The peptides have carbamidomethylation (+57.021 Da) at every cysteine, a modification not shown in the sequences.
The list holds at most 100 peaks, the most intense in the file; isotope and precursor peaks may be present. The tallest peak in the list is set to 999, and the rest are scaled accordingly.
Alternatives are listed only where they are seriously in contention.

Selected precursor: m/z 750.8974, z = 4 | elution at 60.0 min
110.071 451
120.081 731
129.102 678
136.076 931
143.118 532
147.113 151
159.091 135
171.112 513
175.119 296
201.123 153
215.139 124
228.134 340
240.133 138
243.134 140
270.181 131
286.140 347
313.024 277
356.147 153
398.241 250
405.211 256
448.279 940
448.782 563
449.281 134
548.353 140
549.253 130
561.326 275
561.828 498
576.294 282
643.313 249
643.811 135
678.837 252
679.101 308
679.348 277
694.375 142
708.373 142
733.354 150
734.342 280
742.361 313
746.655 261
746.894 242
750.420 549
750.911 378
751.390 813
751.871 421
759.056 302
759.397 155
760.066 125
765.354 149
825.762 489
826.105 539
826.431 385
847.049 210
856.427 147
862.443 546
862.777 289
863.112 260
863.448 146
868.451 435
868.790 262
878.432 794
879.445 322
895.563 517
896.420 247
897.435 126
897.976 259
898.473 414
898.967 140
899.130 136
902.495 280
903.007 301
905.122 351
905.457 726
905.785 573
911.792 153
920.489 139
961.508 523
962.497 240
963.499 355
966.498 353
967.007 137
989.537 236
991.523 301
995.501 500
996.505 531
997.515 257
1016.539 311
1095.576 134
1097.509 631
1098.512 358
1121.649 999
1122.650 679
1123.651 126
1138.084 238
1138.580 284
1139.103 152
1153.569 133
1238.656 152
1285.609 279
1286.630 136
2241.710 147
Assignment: LGVQQSLGWVHYMIHEPEPHILLFR at M+1 (high)
Matched intensity: 32%
Backbone bonds with an ion: 10 of 24
Taxon: Homo sapiens
Neutral mass: 2999.560 Da (M+1 peak)
Peak labels: y1+ (175.119) | y4+ (548.353) | y7+ (895.563) | y7++ (448.279) | y9+ (1121.649) | y9++ (561.326) | y11++ (694.375) | y14++ (897.976) | y15++ (966.498) | b2+ (171.112) | b3+ (270.181) | b4+ (398.241) | a2+ (143.118) | internal EPE (356.147) | immonium H (110.071) | immonium F (120.081) | immonium Y (136.076) | immonium W (159.091) | y7++ isotope (448.782) | y7++ 2nd isotope (449.281) | y9++ isotope (561.828) | y14++ isotope (898.473) | y14++ 2nd isotope (898.967) | y15++ isotope (967.007) | y9+ isotope (1122.650) | y9+ 2nd isotope (1123.651)

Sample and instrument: Derived from Homo sapiens. enzyme=trypsin. Fragmentation was done with HCD.